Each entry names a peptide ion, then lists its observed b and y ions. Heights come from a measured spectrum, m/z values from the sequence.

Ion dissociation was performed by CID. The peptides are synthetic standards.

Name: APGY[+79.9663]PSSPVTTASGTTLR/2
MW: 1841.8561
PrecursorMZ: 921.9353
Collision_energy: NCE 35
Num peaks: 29
389.251 3 y3
469.148 36 b4
490.298 2 y4
547.320 6 y5
566.201 1 b5
595.822 2 y12^2
634.352 13 y6
653.233 3 b6
687.865 12 y14^2
705.389 11 y7
740.265 4 b7
806.437 15 y8
809.380 4 y15^2
837.318 12 b8
886.417 22 y17^2
907.484 26 y9
936.386 6 b9
1006.553 3 y10
1037.434 2 b10
1103.605 56 y11
1138.482 1 b11
1190.638 13 y12
1209.519 2 b12
1277.670 5 y13
1296.551 1 b13
1374.722 100 y14
1454.620 2 b15
1668.752 1 b17
1674.773 4 y16

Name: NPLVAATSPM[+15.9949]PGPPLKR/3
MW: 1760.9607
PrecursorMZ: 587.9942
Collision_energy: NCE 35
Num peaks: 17
212.103 4 b2
325.187 14 b3
382.742 4 y7^2
424.255 14 b4
495.293 7 b5
504.787 15 y9^2
513.351 1 y4
566.330 12 b6
598.826 8 y11^2
610.404 1 y5
634.345 35 y12^2
667.377 3 b7
669.864 100 y13^2
719.398 56 y14^2
754.409 1 b8
764.478 6 y7
775.940 13 y15^2

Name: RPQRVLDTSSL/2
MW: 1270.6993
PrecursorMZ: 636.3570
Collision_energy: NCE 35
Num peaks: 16
219.134 2 y2
254.161 4 b2
319.198 1 b5^2
375.740 4 b6^2
382.220 1 b3
433.254 100 b7^2
483.778 2 b8^2
509.780 1 y9^2
522.241 2 y5
527.294 2 b9^2
538.321 2 b4
558.306 3 y10^2
570.810 17 b10^2
734.393 2 y7
1018.553 3 y9
1115.605 6 y10

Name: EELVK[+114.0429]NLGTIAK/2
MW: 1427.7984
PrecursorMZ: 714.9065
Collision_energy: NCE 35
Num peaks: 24
218.150 7 y2
259.092 7 b2
331.234 11 y3
372.177 12 b3
432.282 14 y4
470.759 9 b7^2
471.245 15 b4
479.788 18 y8^2
489.303 46 y5
529.322 42 y9^2
585.864 81 y10^2
602.387 23 y6
641.854 4 b11^2
650.385 7 y11^2
716.430 8 y7
827.426 3 b6
940.510 13 b7
958.568 100 y8
997.531 4 b8
1057.636 21 y9
1098.579 4 b9
1170.720 5 y10
1211.663 8 b10
1282.700 9 b11